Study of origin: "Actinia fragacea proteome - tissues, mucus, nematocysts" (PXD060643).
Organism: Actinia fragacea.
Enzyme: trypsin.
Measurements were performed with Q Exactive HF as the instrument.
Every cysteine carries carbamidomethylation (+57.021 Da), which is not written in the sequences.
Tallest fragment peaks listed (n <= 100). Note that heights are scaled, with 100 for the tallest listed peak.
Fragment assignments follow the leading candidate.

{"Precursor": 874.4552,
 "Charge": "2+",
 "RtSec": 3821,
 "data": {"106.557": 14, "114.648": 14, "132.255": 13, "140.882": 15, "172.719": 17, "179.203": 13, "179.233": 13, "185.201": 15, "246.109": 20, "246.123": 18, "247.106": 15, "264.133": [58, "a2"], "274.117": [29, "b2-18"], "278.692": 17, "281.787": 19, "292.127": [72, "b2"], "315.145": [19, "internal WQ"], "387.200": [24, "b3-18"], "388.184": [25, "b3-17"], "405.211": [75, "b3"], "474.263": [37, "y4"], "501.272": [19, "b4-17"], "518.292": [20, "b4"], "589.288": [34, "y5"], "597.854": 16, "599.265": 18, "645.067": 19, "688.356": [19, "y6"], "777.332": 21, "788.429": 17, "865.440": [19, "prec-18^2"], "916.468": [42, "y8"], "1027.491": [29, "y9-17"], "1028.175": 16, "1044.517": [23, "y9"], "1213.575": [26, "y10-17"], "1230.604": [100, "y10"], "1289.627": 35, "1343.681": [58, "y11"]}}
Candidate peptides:
#1 QYIIWQEVVDNNVK	almost certain, 99%
Modifications: none | Monoisotopic mass: 1746.8941 Da | Share of listed intensity explained: 68% | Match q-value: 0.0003 | Protein: Beta-hexosaminidase (LOC116287940, A0A6P8HD84) | Position in protein: 388-401 | Measured neutral mass: 1746.896 Da | Order not shown by the fragments: Q1-Y2, E7-V8, N11-K14